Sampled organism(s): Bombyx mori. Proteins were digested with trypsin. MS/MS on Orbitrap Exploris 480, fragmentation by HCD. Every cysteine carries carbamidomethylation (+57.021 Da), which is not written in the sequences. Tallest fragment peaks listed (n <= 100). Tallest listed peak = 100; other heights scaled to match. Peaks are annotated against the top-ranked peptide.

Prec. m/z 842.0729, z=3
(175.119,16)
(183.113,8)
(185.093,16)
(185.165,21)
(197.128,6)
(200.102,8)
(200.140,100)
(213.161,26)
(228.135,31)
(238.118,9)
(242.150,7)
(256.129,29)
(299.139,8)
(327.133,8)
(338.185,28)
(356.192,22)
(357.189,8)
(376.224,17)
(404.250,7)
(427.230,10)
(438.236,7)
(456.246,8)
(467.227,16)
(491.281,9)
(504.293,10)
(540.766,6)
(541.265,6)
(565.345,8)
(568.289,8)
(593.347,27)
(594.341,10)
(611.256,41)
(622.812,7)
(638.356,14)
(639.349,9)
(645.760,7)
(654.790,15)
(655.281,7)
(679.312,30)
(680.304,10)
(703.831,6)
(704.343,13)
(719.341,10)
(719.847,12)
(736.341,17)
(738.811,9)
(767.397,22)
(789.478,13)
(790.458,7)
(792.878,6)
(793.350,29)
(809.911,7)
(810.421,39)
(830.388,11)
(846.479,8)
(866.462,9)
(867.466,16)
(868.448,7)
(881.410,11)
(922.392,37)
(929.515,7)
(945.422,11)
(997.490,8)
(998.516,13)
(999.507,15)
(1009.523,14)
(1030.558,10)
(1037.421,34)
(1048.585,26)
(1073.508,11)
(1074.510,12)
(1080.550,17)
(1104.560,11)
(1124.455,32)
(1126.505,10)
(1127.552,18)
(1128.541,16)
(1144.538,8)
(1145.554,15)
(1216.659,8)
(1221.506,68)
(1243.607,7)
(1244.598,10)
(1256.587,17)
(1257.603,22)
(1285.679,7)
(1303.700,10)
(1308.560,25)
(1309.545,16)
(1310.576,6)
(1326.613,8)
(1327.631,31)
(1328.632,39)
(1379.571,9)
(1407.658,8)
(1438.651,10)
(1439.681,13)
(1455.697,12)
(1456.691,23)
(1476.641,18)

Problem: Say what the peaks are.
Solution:
y1 175.119
y2 338.185
y3 467.227
y5 679.312
y6 793.350
y7 922.392
y8 1037.421
y9 1124.455
y10 1221.506
y10++ 611.256
y12 1379.571
y13 1476.641
y13++ 738.811
b5 593.347
b7 789.478
b8 846.479
b10 1048.585
b12 1216.659
b13 1303.700
y11-H2O++ 645.760
b9-H2O 929.515
b10-H2O 1030.558
b13-H2O 1285.679
internal PAS-H2O 238.118
internal PAS 256.129
internal NPD 327.133
internal PVGTT 456.246

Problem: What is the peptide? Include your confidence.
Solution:
1. KFFGLPVGTTPASPSN(+0.98)ENPDEYR: confident